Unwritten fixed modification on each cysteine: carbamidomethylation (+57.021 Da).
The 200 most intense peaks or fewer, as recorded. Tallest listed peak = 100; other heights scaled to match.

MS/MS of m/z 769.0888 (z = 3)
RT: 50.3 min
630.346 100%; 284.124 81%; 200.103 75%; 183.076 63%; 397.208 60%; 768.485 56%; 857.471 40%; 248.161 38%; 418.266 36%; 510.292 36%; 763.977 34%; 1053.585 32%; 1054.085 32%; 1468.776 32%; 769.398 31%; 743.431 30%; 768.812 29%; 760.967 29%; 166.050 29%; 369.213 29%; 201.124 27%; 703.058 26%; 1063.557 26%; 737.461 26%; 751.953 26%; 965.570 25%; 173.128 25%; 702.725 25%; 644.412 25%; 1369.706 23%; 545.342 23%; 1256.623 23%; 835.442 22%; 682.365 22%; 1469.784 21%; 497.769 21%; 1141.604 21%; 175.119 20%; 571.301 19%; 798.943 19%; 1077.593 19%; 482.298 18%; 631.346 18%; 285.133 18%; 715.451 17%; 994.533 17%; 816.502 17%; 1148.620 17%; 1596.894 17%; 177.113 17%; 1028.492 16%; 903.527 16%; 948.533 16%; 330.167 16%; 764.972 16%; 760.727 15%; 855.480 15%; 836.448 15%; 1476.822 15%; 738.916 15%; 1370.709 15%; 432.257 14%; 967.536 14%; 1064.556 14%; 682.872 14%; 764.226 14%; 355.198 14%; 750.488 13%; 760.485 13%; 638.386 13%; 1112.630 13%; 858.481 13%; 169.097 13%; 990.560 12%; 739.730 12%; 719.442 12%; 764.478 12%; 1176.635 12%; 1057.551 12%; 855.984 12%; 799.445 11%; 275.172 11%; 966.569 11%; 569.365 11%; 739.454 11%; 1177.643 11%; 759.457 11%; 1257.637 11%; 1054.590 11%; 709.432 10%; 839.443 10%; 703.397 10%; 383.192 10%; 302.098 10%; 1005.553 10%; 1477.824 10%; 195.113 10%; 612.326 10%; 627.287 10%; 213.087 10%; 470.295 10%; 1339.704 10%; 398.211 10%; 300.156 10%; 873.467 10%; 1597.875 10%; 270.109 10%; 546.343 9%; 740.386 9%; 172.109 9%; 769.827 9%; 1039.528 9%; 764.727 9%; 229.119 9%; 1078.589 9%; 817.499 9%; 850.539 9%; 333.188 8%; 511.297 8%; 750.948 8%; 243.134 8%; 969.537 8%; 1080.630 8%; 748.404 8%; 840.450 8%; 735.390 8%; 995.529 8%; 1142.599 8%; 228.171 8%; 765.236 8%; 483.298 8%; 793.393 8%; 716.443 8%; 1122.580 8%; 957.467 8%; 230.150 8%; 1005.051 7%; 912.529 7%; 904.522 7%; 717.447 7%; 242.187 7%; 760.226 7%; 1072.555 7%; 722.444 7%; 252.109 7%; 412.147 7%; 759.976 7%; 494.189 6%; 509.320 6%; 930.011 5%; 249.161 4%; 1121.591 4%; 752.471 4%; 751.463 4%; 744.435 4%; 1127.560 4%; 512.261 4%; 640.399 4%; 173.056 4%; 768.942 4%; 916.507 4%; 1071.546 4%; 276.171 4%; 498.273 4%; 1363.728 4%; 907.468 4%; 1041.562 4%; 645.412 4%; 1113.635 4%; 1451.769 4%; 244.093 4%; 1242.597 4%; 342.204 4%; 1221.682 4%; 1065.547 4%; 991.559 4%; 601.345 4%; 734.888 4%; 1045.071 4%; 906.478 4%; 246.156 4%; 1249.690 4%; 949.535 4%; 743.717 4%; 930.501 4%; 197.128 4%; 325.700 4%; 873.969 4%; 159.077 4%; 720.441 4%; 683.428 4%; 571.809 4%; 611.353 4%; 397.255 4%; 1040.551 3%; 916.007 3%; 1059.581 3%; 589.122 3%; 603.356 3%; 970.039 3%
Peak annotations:
y2	248.161
y4	418.266
y6	630.346
y7	743.431
y8	857.471
y9	994.533
y9++	497.769
y10	1141.604
y10++	571.301
y11	1256.623
y12	1369.706
y13	1468.776
y13++	734.888
y14	1596.894
y14++	798.943
y15++	855.480
y17++	969.537
y18++	1005.051
y19++	1053.585
y19+++	702.725
b2	200.103
y2-H2O	230.150
y4-NH3++	201.124
y6-H2O	612.326
y13-NH3	1451.769
y19-NH3++	1045.071
b2-NH3	183.076
a2	172.109
internal PDG	270.109
internal PAD	284.124
internal ADL	300.156
internal DLL	342.204
internal LPDG	383.192
internal PADL	397.208
internal DLLK	470.295
internal PADLL	510.292
internal FHNL	512.261
internal PADLLK	638.386
y2 M+1	249.161
internal PADL M+1	398.211
y9++ M+1	498.273
internal PADLL M+1	511.297
y6 M+1	631.346
y19+++ M+1	703.058
y19+++ M+2	703.397
y7 M+1	744.435
y14++ M+1	799.445
y15++ M+1	855.984
y8 M+1	858.481
y17++ M+1	970.039
y9 M+1	995.529
y18++ M+1	1005.553
y19++ M+1	1054.085
y19++ M+2	1054.590
y10 M+1	1142.599
y11 M+1	1257.637
y12 M+1	1370.709
y13 M+1	1469.784
Rank 1: AQPADLLKVLDFHNLPDGITK, confident
Mods: none | Monoisotopic mass: 2304.2478 Da | Backbone bonds with an ion: 15 of 20 | Neutral mass: 2304.245 Da | Residues the ladder does not order: A1-Q2, D5-L6, P16-D17, G18-I19, T20-K21

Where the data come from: The sample under study is from Homo sapiens. Sample details: strain: primary adipose-derived stem cells; medium: StemPro E8 serum- and albumin-free medium; time: 24 h preconditioning; method: nanoUPLC C18 reversed phase, Q Exactive Plus, positive mode, label-free. Ion dissociation was performed by HCD.